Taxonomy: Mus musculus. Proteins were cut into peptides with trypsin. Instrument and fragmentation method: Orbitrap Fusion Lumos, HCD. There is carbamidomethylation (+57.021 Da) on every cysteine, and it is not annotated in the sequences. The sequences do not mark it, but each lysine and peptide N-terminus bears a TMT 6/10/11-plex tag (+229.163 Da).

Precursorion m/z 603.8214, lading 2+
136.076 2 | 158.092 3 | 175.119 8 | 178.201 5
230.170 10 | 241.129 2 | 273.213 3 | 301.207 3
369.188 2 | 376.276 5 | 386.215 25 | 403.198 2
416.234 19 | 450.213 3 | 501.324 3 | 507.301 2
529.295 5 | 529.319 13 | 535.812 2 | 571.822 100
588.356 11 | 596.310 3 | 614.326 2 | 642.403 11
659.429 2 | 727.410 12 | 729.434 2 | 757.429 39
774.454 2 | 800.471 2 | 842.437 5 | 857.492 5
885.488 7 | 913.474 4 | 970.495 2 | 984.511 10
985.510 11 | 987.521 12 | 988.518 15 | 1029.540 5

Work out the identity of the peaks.
158.09 -> y1-NH3 | 175.12 -> y1 | 230.17 -> intact tag | 273.21 -> a1 | 301.21 -> b1 | 386.22 -> y3-CH4SO | 416.23 -> b2 | 450.21 -> y3 | 501.32 -> a3 | 529.32 -> b3 | 571.82 -> p-CH4SO(2+) | 614.33 -> y5-CH4SO | 642.40 -> b4 | 727.41 -> y6-CH4SO | 729.43 -> a5 | 757.43 -> b5 | 842.44 -> y7-CH4SO | 857.49 -> a6 | 885.49 -> b6

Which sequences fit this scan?
ADILDQM(ox)R
Match confidence: 0.99

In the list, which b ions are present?
b1, b2, b3, b4, b5 and b6.